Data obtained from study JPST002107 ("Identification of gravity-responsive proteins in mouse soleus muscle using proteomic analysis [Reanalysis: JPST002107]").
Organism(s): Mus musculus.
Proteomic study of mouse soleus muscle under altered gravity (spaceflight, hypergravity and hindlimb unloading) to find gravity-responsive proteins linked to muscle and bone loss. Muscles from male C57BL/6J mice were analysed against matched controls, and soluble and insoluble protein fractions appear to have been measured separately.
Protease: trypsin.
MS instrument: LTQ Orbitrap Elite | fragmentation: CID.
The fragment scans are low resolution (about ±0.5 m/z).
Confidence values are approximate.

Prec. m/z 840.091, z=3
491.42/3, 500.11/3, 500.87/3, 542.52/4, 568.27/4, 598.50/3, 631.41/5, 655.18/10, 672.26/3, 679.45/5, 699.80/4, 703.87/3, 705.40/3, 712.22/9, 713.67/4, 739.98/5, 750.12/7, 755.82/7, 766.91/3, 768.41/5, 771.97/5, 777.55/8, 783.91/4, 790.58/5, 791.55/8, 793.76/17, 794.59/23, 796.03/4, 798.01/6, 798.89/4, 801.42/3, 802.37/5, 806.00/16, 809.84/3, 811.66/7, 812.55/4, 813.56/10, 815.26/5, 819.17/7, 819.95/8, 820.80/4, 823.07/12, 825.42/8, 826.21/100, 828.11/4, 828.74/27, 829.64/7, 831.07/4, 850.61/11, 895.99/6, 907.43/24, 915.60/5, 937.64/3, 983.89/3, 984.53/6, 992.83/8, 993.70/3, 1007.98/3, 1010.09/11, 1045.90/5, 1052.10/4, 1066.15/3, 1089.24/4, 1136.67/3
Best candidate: SGENFK[Carbamyl]LLYDLADQLHAAVGASR
Confidence in the match: leaning
Close rivals: [Carbamyl]-SGENFKLLYDLADQLHAAVGASR (doubtful)
The fragments leave the site open.
Source protein: Electron transfer flavoprotein subunit alpha, mitochondrial (Etfa, Q99LC5)
Residues: 227-249
Marked peaks (top candidate): 631.41 is y7; 655.18 is y13^2; 712.22 is y14^2; 768.41 is y8; 793.76 is y15^2; 850.61 is y16^2; 907.43 is y17^2